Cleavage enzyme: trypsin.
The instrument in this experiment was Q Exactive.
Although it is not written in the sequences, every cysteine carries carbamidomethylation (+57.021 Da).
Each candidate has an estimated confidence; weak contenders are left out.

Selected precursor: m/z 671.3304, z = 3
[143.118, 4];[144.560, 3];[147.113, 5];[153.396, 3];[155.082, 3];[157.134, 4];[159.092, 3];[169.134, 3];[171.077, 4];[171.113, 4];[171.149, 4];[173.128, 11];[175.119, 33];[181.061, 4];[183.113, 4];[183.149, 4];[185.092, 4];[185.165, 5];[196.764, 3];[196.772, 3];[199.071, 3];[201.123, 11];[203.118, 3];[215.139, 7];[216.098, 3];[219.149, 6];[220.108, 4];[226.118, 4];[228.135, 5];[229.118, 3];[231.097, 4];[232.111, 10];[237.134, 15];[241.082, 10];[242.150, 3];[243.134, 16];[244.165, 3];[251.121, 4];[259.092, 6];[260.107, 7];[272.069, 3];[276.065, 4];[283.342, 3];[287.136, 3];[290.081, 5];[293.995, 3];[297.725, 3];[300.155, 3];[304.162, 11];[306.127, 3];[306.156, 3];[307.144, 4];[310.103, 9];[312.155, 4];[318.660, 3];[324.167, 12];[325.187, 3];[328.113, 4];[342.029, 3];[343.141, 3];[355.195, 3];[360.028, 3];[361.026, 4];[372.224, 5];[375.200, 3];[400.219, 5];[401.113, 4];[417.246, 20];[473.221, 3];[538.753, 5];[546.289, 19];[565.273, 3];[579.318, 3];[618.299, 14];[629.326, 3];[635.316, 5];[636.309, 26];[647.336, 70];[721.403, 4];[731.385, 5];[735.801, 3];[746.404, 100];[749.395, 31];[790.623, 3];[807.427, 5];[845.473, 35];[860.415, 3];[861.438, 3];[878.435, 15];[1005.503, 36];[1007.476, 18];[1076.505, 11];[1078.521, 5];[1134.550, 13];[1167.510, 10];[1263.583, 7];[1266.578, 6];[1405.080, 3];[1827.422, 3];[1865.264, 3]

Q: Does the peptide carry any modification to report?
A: No, there is none to report.

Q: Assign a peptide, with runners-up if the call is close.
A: VHSPSGALEECVVTELER
Confidence in the match: 99%

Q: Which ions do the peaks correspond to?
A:
y6 746.404
y5 647.336
y8 1005.503
y7 845.473
y1 175.119
b8 749.395
b7 636.309
y3 417.246
y4 546.289
b10 1007.476
int. LE 243.134
b2 237.134
b9 878.435
b7-H2O 618.299
y9 1134.550
b3 324.167
y2 304.162
int. VT 201.123
int. VT-CO 173.128
int. EE-H2O 241.082
b11 1167.510
int. CV-CO 232.111
int. LE-CO 215.139
y10 1263.583
int. CV 260.107
int. EE 259.092
b12 1266.578
b8-H2O 731.385
int. EC 290.081
y3-NH3 400.219
int. VT-H2O 183.113
int. TE 231.097
int. SP 185.092
a8 721.403
int. GAL 242.150
int. EC-H2O 272.069
y5-H2O 629.326
b6 565.273
int. TELE 473.221
b8++ 375.200
b7++ 318.660
int. SGA 216.098
b3-H2O 306.156
y2-NH3 287.136

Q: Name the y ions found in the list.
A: y1, y2, y3, y4, y5, y6, y7, y8, y9 and y10.

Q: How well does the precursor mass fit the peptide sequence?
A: The theoretical m/z is 671.3300, which gives an error of +0.7 ppm.